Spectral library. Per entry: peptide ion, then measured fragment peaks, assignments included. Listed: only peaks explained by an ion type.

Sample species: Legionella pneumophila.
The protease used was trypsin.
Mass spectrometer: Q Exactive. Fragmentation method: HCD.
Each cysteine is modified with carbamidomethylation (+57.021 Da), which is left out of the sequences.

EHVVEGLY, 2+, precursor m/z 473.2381
110.072 5 immonium H
136.076 59 immonium Y
143.118 5 internal-GL-CO
171.113 2 internal-GL
182.081 100 y1+
187.071 1 internal-EG
199.144 2 internal-VV
209.140 2 internal-HV-CO
237.135 4 internal-HV
249.098 11 b2-H2O+
267.109 27 b2+
295.165 2 y2+
336.203 2 internal-HVV
348.167 12 b3-H2O+
366.177 36 b3+
385.208 2 internal-VVEG
437.250 2 a4+
447.235 5 b4-H2O+
465.246 9 b4+
576.278 3 b5-H2O+
594.288 4 b5+
623.315 4 a6+
633.299 8 b6-H2O+
651.310 29 b6+
736.399 9 a7+
746.383 2 b7-H2O+
764.394 11 b7+
Match probability: 99%

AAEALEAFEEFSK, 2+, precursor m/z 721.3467
102.055 38 immonium E
115.087 43 a2+
120.081 94 immonium F
129.102 37 y1-H2O+
143.082 100 b2+
147.113 16 y1+
157.133 12 internal-AL-CO
183.076 12 internal-AE-H2O
185.129 27 internal-AL
201.087 43 internal-AE
215.139 38 internal-LE-CO
234.145 15 y2+
243.134 13 internal-LE
272.124 87 b3+
277.118 16 internal-FE
315.166 14 a4+
343.161 48 b4+
381.213 36 y3+
385.208 16 internal-AEAL
428.250 9 a5+
456.245 8 b5+
510.257 29 y4+
639.299 12 y5+
786.368 49 y6+
857.404 66 y7+
986.447 81 y8+
1099.530 48 y9+
1170.569 17 y10+
1299.612 9 y11+
Match probability: 99%

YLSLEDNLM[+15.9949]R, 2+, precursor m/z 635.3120
102.055 2 immonium E
136.076 92 immonium Y
158.093 1 y1-NH3+
173.129 16 internal-LS-CO
175.119 9 y1+
183.113 1 internal-LS-H2O
201.123 11 internal-LS
215.139 2 internal-LE-CO
243.134 2 internal-LE
249.160 100 a2+
277.155 35 b2+
322.154 3 y2+
330.166 3 internal-SLE
346.176 12 b3-H2O+
364.187 12 b3+
435.239 3 y3+
485.283 7 y4-CH4SO+
549.282 11 y4+
600.310 9 y5-CH4SO+
664.309 15 y5+
729.353 18 y6-CH4SO+
775.341 2 y6-H2O+
793.351 27 y6+
842.436 9 y7-CH4SO+
906.435 10 y7+
929.469 63 y8-CH4SO+
975.456 3 y8-H2O+
993.467 56 y8+
1042.554 4 y9-CH4SO+
1106.551 3 y9+
Match probability: 99%

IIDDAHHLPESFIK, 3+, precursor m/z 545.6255
110.072 56 immonium H
120.081 58 immonium F
129.102 38 y1-H2O+
130.086 20 y1-NH3+
147.113 47 y1+
199.181 100 a2+
227.175 26 b2+
260.197 17 y2+
439.157 14 internal-DDAH
704.847 32 y12++
720.393 51 y6+
752.881 44 y13-NH3++
761.391 45 y13++
802.385 16 b7+
833.476 20 y7+
970.535 28 y8+
Match probability: 99%

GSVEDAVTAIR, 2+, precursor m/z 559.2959
102.055 6 immonium E
117.066 5 a2+
143.118 4 internal-AV-CO
145.061 7 b2+
159.113 7 internal-SV-CO
171.113 6 internal-AV
173.129 5 internal-VT-CO
175.119 23 y1+
183.113 4 internal-VT-H2O
185.129 4 internal-AI
187.108 19 internal-SV
201.124 20 internal-VT
226.119 64 b3-H2O+
229.118 21 internal-VE
244.129 9 b3+
288.203 9 y2+
316.114 5 internal-EDA
344.145 8 internal-VED
359.240 17 y3+
415.182 4 internal-VEDA
460.288 49 y4+
541.225 5 b6-H2O+
630.394 49 y6+
745.420 100 y7+
856.452 13 y8-H2O+
874.463 91 y8+
973.530 8 y9+
Match probability: 99%